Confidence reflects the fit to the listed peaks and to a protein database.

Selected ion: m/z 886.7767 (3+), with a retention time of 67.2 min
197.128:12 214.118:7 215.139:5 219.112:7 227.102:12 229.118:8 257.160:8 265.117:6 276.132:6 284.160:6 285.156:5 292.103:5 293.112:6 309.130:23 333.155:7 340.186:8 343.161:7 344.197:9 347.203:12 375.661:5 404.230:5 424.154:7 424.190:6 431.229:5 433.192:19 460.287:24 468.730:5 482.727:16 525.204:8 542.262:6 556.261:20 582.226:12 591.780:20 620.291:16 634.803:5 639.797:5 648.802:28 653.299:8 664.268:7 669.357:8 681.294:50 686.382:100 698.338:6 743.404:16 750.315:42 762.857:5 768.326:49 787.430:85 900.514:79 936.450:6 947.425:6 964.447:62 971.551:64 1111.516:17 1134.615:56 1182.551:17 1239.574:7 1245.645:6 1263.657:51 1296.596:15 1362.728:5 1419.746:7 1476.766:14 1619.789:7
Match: NH(+57.02)DTGVSPVFAGGVEYAITPEIATR [50%] or (+57.02)-NHDTGVSPVFAGGVEYAITPEIATR [25%]
Too few site-determining ions to place the modification firmly.
Neutral mass: 2657.308 Da
Peak identities for the leading candidate:
mz,ion
197.128,int(PV)
214.118,int(GGV)
215.139,int(IT)
219.112,int(FA)
227.102,int(PE)
229.118,int(VE)
265.117,int(EY-CO)
276.132,int(FAG)
284.160,int(VSP)
285.156,int(AGGV)
292.103,b2-NH3
293.112,int(EY)
309.130,b2
333.155,int(FAGG)
340.186,int(PEI)
343.161,int(GGVE)
344.197,int(PVF)
347.203,y3
375.661,b7-H2O^2
424.154,b3
424.190,b8-H2O^2
431.229,int(SPVF)
433.192,b8^2
460.287,y4
482.727,b9^2
525.204,b4
556.261,b10^2
582.226,b5
591.780,b11^2
620.291,b12^2
639.797,b13-H2O^2
648.802,b13^2
653.299,a6
664.268,b6-NH3
669.357,y6-NH3
681.294,b6
686.382,y6
698.338,b14^2
750.315,b7-H2O
762.857,b15^2
768.326,b7
787.430,y7
900.514,y8
936.450,b18^2
947.425,b9-NH3
964.447,b9
971.551,y9
1111.516,b10
1134.615,y10
1182.551,b11
1239.574,b12
1245.645,y11-H2O
1263.657,y11
1296.596,b13
1362.728,y12
1419.746,y13
1476.766,y14

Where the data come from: Species: Escherichia coli. The protein sample was treated with trypsin for digestion. MS instrument: Q Exactive | fragmentation: HCD.